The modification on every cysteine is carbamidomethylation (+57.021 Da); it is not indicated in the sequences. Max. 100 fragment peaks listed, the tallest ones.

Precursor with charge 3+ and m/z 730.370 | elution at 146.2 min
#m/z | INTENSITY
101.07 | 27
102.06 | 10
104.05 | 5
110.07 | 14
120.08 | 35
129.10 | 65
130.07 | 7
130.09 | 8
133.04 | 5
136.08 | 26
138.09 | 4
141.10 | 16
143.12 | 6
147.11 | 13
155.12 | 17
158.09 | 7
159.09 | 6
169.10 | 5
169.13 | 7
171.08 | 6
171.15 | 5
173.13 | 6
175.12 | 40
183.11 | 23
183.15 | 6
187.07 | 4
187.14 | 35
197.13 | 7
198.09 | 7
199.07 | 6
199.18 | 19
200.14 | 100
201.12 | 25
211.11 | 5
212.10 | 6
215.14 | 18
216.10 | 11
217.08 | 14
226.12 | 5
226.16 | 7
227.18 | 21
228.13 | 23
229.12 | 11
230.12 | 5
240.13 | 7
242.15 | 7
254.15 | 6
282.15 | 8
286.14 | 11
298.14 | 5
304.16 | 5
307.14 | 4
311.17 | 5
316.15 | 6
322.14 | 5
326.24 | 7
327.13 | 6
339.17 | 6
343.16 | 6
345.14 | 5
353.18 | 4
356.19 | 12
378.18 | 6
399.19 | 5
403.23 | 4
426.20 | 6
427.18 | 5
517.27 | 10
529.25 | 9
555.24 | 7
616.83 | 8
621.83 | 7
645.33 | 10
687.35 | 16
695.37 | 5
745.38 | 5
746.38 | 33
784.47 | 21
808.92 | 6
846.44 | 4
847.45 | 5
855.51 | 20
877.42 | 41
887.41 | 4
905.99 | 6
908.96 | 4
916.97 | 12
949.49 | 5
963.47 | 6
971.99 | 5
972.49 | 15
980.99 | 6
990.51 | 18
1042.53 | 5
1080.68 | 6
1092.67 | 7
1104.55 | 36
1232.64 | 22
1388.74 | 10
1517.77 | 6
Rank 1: NLQSEVEGVKNIMTQNVER via the M+1 peak (0.85) or another sequence or form (0.15)
Formula: C90H154N28O33S | Monoisotopic mass: 2187.0954 Da | Backbone bonds with an ion: 15 of 18 | Source protein: Vesicle-associated membrane protein 8 (VAMP8, Q9BV40) | Protein positions: 15-33 | Residues the ladder does not order: N1-L2, S4-E5, G8-V9
Identified fragments:
Imm-Q: 101.07
Imm-E: 102.06
Imm-M: 104.05
y1-NH3: 158.09
y1: 175.12
a2: 200.14
b2-NH3: 211.11
b2: 228.13
internal VEG: 286.14
internal SEV-H2O: 298.14
y2: 304.16
internal SEV: 316.15
internal QSE-H2O: 327.13
b3-NH3: 339.17
internal NVE: 343.16
internal QSE: 345.14
b3: 356.19
y3: 403.23
b4-NH3: 426.20
y4: 517.27
b5-NH3: 555.24
y10(2+): 616.83
y5: 645.33
y6: 746.38
y14(2+): 808.92
y7: 877.42
y16(2+): 916.97
y17-H2O(2+): 971.99
y8-H2O: 972.49
y17(2+): 980.99
y8: 990.51
y9: 1104.55
y10: 1232.64
y12: 1388.74
y13: 1517.77

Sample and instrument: The origin of the sample is Homo sapiens. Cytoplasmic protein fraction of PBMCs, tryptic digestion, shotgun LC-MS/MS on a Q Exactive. Experimental condition: material: peripheral blood mononuclear cells; treatment: inflammatory stimulation; extract: cytoplasmic protein fraction; method: Q Exactive, shotgun LC-MS/MS. The sample was digested using trypsin. The spectra were recorded with HCD fragmentation.